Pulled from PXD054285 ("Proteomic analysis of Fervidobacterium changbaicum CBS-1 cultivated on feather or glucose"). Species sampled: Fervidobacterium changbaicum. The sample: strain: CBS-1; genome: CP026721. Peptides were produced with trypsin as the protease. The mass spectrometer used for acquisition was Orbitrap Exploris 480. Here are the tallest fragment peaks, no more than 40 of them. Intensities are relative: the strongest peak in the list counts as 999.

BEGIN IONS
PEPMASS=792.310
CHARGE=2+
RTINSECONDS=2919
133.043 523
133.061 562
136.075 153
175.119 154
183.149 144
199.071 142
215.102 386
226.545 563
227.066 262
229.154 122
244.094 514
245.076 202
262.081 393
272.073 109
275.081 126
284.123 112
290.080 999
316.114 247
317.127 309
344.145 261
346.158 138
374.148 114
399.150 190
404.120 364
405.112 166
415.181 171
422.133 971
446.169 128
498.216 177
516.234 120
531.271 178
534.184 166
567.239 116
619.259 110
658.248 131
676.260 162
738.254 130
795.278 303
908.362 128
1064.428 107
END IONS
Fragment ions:
y1 133.061
y3 422.133
y6 738.254
y7 795.278
y8 908.362
b2 215.102
b3 344.145
b4 415.181
b5 516.234
b6 676.260
y2-H2O 244.094
y2-NH3 245.076
y3-H2O 404.120
y3-NH3 405.112
b5-H2O 498.216
b6-H2O 658.248
internal GC[+57.0215]G 275.081
internal C[+57.0215]E 290.080
internal DEA 316.114
internal C[+57.0215]GV 317.127
internal GC[+57.0215]GV 374.148
internal GVC[+57.0215]E 446.169
imm C(cam) 133.043
ID: VDEATC[+57.0215]IGC[+57.0215]GVC[+57.0215]EN
Confidence in the match: 99%
Modified residues: carbamidomethylation on C6, carbamidomethylation on C9 and carbamidomethylation on C12
Calculated monoisotopic mass: 1582.6062 Da
Explained intensity: 69%
Bond coverage: 9 of 13
Protein: Ferredoxin (CBS1_07995, A0ABX5QT23)
Location: 5-18
Neutral mass: 1582.605 Da
Specificity: one end was not made by the enzyme
Residues the ladder does not order: V1-D2, C9-V11, C12-E13